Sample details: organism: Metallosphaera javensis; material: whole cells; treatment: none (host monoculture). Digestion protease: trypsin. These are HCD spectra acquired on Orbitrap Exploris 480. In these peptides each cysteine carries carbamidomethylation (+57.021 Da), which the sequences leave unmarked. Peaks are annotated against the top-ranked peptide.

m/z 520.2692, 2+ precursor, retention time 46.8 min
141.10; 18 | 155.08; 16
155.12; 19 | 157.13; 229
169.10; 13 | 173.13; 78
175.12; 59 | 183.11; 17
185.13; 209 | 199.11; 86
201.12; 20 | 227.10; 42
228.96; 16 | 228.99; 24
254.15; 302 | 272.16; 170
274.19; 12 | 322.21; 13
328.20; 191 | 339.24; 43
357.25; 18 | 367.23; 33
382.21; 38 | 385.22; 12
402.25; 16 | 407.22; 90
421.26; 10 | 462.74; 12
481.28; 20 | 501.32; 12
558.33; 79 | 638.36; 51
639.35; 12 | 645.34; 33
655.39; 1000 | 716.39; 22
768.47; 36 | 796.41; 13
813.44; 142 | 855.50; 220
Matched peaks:
175.12: y1 +R
274.19: y2 +V
421.26: y3 +F
645.34: y5 +SH
716.39: y6 +A
813.44: y7 +P
407.22: y7++
227.10: b2 +PE
796.41: y7-NH3
462.74: y8-H2O++
199.11: a2
ID: PEPASHFVR - secure, 99%
Calculated mass: 1038.5247 Da
Precursor mass error: -0.8 ppm
Intensity explained: 15%
Cleavages seen: 6 of 8
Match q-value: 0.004
Measured neutral mass: 1038.524 Da
Order not shown by the fragments: P1-E2, S5-H6